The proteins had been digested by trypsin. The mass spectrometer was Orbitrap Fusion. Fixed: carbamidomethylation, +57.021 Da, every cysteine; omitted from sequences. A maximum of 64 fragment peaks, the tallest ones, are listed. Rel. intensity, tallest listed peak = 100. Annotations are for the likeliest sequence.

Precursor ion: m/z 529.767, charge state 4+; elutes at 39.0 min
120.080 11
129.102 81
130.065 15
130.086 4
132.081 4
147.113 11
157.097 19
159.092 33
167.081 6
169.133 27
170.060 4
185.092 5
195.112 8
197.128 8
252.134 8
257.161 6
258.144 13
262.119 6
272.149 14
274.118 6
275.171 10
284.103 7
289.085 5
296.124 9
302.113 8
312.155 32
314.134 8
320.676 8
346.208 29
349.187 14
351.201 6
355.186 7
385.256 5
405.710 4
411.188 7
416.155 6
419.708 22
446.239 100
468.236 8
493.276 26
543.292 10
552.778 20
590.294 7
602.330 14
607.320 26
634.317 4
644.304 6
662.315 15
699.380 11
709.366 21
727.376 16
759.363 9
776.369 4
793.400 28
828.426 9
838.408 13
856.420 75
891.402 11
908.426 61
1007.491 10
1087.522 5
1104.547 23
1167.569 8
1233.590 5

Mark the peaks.
y1 (147.11), y2 (275.17), y3 (346.21), y4 (493.28), y5 (607.32), y6 (793.40), y7 (908.43), y8 (1007.49), y9 (1104.55), y9 2+ (552.78), y10 (1233.59), b2 (157.10), b4 (351.20), b7 (602.33), b8 (699.38), y1-NH3 (130.09), y2-H2O (257.16), y2-NH3 (258.14), y5-NH3 (590.29), y6-NH3 (776.37), y7-NH3 (891.40), y9-NH3 (1087.52), a2 (129.10), internal PS-H2O (167.08), internal VP-CO (169.13), internal PS (185.09), internal PP (195.11), internal VP (197.13), internal PPG (252.13), internal NF (262.12), internal DW-CO (274.12), internal PSE-H2O (296.12), internal DW (302.11), internal PVD (312.16), internal PSE (314.13), internal PPPG (349.19), internal PPSE (411.19), internal DWN (416.16), internal PPPPG (446.24), internal PPPPGP (543.29), imm(F) (120.08), imm(W) (159.09)

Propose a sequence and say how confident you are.
GVPPPPGPPSEPVDWNFAQK 0.99

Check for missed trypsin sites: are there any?
Missed cleavages: none.

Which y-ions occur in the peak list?
y1, y2, y3, y4, y5, y6, y7, y8, y9 and y10.